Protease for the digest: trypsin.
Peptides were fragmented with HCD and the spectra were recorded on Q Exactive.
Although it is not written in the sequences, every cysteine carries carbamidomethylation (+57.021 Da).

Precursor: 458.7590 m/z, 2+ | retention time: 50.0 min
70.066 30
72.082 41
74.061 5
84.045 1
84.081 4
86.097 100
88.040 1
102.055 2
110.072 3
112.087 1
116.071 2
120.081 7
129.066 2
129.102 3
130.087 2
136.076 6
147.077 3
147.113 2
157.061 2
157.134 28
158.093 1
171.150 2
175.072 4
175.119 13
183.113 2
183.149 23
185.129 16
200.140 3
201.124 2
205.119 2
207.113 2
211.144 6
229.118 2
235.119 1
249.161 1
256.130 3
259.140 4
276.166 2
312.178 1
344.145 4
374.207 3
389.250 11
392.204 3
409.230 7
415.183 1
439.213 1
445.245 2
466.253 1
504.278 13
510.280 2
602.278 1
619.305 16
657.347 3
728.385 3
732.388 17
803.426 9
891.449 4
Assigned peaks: imm(T) at 74.061, imm(L/I) at 86.097, imm(D) at 88.040, imm(R-NH3) at 112.087, a2+ at 157.134, y1-NH3+ at 158.093, y1+ at 175.119, b2+ at 185.129, int LD-CO at 201.124, int LD at 229.118, y2-NH3+ at 259.140, y2+ at 276.166, int LDD at 344.145, y3+ at 389.250, int ALDD at 415.183, y4+ at 504.278, y5-NH3+ at 602.278, y5+ at 619.305, y6+ at 732.388, y7+ at 803.426
Top hit: LALDDITR (prob. 99%)
Chemical formula: C39H69N11O14
Monoisotopic mass: 915.5025 Da
Precursor mass error: +1.0 ppm
Share of listed intensity explained: 57%
Residues the ladder does not order: none